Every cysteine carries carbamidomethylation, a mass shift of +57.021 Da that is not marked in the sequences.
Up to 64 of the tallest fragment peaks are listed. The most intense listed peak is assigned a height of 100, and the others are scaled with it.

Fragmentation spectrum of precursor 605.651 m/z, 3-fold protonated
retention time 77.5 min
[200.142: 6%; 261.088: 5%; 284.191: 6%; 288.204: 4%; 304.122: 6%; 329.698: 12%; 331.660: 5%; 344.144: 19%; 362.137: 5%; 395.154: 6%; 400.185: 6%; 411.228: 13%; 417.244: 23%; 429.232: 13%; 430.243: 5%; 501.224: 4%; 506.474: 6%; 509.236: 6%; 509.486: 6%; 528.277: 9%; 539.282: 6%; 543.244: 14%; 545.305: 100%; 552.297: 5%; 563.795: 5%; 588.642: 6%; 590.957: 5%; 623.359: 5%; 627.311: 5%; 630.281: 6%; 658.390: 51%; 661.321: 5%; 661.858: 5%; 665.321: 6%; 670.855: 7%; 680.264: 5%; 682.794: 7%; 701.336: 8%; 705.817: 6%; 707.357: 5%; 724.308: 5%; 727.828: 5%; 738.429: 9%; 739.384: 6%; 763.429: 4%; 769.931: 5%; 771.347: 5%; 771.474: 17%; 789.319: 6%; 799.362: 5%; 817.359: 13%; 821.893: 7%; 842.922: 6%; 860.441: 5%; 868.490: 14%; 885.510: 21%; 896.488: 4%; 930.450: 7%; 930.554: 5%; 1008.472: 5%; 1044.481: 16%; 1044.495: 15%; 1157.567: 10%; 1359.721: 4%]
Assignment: LDDISTDGLNLIQEIR
ID confidence: highly likely, 90%
Other possibilities: n/a
Formula: C77H131N21O29; Calculated monoisotopic mass: 1813.9422 Da; Intensity explained: 54%; Bonds covered: 8 of 15; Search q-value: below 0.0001; Source protein: Probable transaldolase (tal, A0A1J7BLS5); Position in protein: 137-152; Species: Flavobacterium johnsoniae; Observed mass: 1813.931 Da
Fragment matches: 288.204 y2; 329.698 y5^2; 344.144 b3; 400.185 internal DGLN; 417.244 y3; 528.277 y4-NH3; 545.305 y4; 658.390 y5; 670.855 y12-H2O^2; 771.474 y6; 817.359 b8; 842.922 y15-NH3^2; 868.490 y7-NH3; 885.510 y7; 930.450 b9; 1044.481 b10; 1157.567 b11

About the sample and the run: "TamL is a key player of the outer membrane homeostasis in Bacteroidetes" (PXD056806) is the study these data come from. Derived from Flavobacterium johnsoniae. Experimental condition: medium: CYE medium. The digest was prepared with trypsin. Acquisition was done on timsTOF Pro.